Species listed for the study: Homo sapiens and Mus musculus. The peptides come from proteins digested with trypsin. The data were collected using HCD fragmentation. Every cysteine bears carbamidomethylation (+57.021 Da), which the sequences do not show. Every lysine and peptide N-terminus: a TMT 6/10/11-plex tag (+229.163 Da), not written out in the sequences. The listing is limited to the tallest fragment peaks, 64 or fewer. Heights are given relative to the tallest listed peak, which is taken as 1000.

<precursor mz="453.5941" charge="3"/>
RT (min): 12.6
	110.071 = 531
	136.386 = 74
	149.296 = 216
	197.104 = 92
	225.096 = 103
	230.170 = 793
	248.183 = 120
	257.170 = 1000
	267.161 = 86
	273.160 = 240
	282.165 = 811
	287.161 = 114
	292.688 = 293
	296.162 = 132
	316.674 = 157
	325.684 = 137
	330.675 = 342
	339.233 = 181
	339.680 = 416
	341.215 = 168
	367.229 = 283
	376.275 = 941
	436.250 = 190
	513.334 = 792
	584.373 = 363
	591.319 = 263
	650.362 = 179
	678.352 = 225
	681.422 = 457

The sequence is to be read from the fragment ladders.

From precursor m/z 453.5941 and charge 3+, the neutral mass comes to 1357.760 Da.

For the y series, read from the C-terminus and start from water plus a proton (19.018):
y1 376.275: +357.257 = K(+229.16)
y2 513.334: +137.059 = H
y3 584.373: +71.039 = A
y4 681.422: +97.049 = P
Remaining mass between the last y ion and MH+: 677.35 = residues not identified by this step

Stepping through the b ions from the N-terminus, beginning from a proton (1.007):
b1 367.229: +366.222 = H with the terminal +229.16
b3 591.319: +224.090 = possibly H + S
b4 678.352: +87.033 = S

The steps fix H[224.090 Da]SPAHK, where a mass stands for residues that they leave open.

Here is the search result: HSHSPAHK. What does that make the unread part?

SH weighs 224.091, for the gap of 224.090.
The peptide's calculated mass is 1357.762 Da.

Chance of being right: 99%
Explained peaks:
m/z 257.170: y2^2
m/z 376.275: y1
m/z 230.170: intact tag
m/z 513.334: y2
m/z 110.071: immonium H
m/z 681.422: y4
m/z 339.680: b4^2
m/z 584.373: y3
m/z 330.675: b4-18^2
m/z 292.688: y3^2
m/z 367.229: b1
m/z 591.319: b3
m/z 678.352: b4
m/z 436.250: b2-18
m/z 339.233: a1
m/z 341.215: y4^2
m/z 296.162: b3^2
m/z 287.161: b3-18^2
m/z 225.096: SH internal
m/z 197.104: SH-28 internal